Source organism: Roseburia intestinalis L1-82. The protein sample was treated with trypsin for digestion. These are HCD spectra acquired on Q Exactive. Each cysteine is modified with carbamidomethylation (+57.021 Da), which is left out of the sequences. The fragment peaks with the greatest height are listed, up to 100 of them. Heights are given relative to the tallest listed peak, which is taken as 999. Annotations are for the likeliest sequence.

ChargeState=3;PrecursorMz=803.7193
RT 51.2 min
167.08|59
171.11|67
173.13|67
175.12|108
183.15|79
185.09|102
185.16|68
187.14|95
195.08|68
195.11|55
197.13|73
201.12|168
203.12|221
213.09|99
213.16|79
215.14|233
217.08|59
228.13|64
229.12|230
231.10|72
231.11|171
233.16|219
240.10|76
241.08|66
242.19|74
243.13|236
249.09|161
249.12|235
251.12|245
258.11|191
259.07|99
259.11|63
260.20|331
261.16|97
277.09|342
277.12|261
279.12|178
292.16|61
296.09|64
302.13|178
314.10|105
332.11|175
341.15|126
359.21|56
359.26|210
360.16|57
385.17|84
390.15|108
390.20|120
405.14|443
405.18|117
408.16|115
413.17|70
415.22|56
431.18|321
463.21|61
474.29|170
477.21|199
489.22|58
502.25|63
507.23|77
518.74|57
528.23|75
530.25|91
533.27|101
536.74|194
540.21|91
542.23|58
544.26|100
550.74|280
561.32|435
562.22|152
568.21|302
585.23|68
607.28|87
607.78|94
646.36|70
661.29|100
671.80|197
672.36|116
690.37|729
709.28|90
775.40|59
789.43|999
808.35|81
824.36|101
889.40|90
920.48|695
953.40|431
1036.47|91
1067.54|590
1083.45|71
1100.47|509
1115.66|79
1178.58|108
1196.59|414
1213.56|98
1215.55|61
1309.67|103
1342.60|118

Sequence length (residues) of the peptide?
19 residues long.

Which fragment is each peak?
y2 +LK at 260.20, y3 +V at 359.26, y4 +D at 474.29, y5 +S at 561.32, y6 +E at 690.37, y7 +V at 789.43, y8 +M at 920.48, y9 +F at 1067.54, y10 +E at 1196.59, y11 +I at 1309.67, b2 +M[+15.9949]E at 277.09, b3 +Q at 405.14, b4 +Y at 568.21, b6 +KQ at 824.36, b7 +E at 953.40, b7++ at 477.21, b8 +F at 1100.47, b8++ at 550.74, b9 +I at 1213.56, b9++ at 607.28, b10 +E at 1342.60, b10++ at 671.80, y2-H2O at 242.19, y6-H2O at 672.36, y10-H2O at 1178.58, b2-CH4SO at 213.09, b2-H2O at 259.07, b3-CH4SO at 341.15, b7-CH4SO at 889.40, b8-CH4SO at 1036.47, b8-NH3 at 1083.45, b8-NH3++ at 542.23, a2 at 249.09, a4 at 540.21, internal-VL-CO at 185.16, internal-VE-CO at 201.12, internal-VL at 213.16, internal-IE-CO at 215.14, internal-ES at 217.08, internal-VE at 229.12, internal-FI-CO at 233.16, internal-EQ-H2O at 240.10, internal-IE at 243.13, internal-EF-CO at 249.12, internal-FM-CO at 251.12, internal-EQ at 258.11, internal-EF-H2O at 259.11, internal-FI at 261.16, internal-EF at 277.12, internal-FM at 279.12, internal-YK at 292.16, internal-SDV at 302.13, internal-ESD-H2O at 314.10, internal-ESD at 332.11, internal-MVE at 360.16, internal-EFM-H2O at 390.15, internal-EFI at 390.20, internal-QEF at 405.18, internal-EFM at 408.16, internal-SDVL at 415.22, internal-VESD at 431.18, internal-EFMV at 507.23, internal-KQEF at 533.27, b9++ isotope at 607.78

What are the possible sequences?
M[+15.9949]EQYKQEFIEFMVESDVLK - high

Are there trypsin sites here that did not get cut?
Count: 1. Location: after K5.

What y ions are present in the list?
y2, y3, y4, y5, y6, y7, y8, y9, y10 and y11.

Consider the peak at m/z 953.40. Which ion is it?
Ion: b7. m/z: 953.40. Corresponds to the first 7 residues (MEQYKQE), charge 1+.